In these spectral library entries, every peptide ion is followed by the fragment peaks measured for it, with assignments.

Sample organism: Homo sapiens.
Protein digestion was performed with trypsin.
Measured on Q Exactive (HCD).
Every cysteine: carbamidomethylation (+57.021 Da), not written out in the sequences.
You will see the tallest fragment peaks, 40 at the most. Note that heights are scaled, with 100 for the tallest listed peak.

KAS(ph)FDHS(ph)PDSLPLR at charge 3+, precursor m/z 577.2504
152.06   100
355.07   25
129.10   25
585.37   23 y5
703.35   20
385.26   17 y3
797.45   17 y7
506.26   16
175.12   15 y1
511.94   14
136.06   9
512.26   9
700.40   8 y6
239.10   8
668.33   8 b6-H3PO4
667.82   7
229.18   6
200.14   6 b2
355.46   6
285.01   6
694.35   6
399.23   5 y7²⁺
544.59   5 parent-H3PO4³⁺
136.08   4
169.19   4
158.09   4 y1-NH3
420.57   4
299.06   4
Probability correct: 99%

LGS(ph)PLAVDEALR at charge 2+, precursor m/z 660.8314
773.41   100 y7
280.17   70
702.38   36 y6
603.30   32 y5
526.79   30 y10-H3PO4²⁺
488.28   15 y4
983.54   14 y9
886.50   14 y8
167.08   12
613.31   10
175.12   10 y1
555.30   9 y11-H3PO4²⁺
183.15   8 int PL-CO
264.13   8
560.54   8
252.17   8
240.13   8 b3-H3PO4
152.06   8
595.56   7
211.14   7 int PL
741.89   7
311.17   6
443.65   6
167.12   6
223.61   6
281.62   6
155.32   6
129.97   6
Probability correct: 99%

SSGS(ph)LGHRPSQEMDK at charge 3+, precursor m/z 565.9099
152.06   100
136.06   52
150.08   49
712.34   42 y13-H3PO4²⁺
147.08   22 a2
592.78   21 y10²⁺
312.05   16
475.23   16
147.11   14 y1
129.10   14 y1-H2O
755.86   14 y14-H3PO4²⁺
130.09   12 y1-NH3
759.37   12
175.07   12 b2
129.07   11
456.22   10
344.08   10
330.06   10
262.14   9 y2
787.40   9
639.29   8
153.04   8
834.37   7 y7
504.57   7
649.32   7 y11²⁺
301.11   7 b4-H3PO4
348.65   6
516.81   5
516.30   5
610.78   4
683.83   4 y12-H3PO4²⁺
254.15   4
646.00   4
746.86   4
533.59   3
393.18   3 y3
688.27   3
683.31   3
682.81   3
397.17   3
Probability correct: 99%